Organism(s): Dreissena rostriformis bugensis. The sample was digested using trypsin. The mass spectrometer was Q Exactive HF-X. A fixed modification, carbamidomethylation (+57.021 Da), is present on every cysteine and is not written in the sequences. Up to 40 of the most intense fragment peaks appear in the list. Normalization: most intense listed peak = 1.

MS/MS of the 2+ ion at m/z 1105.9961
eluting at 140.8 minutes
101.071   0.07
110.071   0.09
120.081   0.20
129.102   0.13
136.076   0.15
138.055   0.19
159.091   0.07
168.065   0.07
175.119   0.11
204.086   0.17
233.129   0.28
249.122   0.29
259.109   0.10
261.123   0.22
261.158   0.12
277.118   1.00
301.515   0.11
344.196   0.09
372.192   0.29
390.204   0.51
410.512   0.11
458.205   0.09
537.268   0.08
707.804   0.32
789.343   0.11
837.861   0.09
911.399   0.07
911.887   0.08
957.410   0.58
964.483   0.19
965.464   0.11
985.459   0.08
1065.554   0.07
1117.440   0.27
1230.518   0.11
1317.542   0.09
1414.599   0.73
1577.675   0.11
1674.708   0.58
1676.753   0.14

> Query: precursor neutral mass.
Subtract 1.00728 from the m/z and multiply the result by 2: 2209.978 Da.

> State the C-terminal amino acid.
Residue: arginine (R).

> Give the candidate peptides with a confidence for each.
EFLFPYPSLCPSYTSSCR [0.99]

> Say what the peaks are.
175.119 is y1+ | 957.410 is y8+ | 1117.440 is y9+ | 1230.518 is y10+ | 1317.542 is y11+ | 1414.599 is y12+ | 707.804 is y12++ | 1577.675 is y13+ | 789.343 is y13++ | 1674.708 is y14+ | 837.861 is y14++ | 911.399 is y15++ | 277.118 is b2+ | 390.204 is b3+ | 537.268 is b4+ | 259.109 is b2-H2O+ | 372.192 is b3-H2O+ | 249.122 is a2+ | 233.129 is int PY-CO | 261.123 is int PY | 261.158 is int FL | 458.205 is int PSLC | 120.081 is imm. F | 136.076 is imm. Y

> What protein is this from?
Spermatogenesis-associated protein 6 N-terminal domain-containing protein (DPMN_040101, A0A9D4CXH0, Dreissena polymorpha), residues 108 to 125 (other genes whose proteins hold it: 1).

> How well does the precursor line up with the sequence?
The m/z should be 1105.9979 in theory, so the error is -1.6 ppm.

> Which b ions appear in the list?
b2, b3 and b4.

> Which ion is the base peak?
Ion b2+ is the peak at m/z 277.118: the first 2 residues (EF), charge 1+.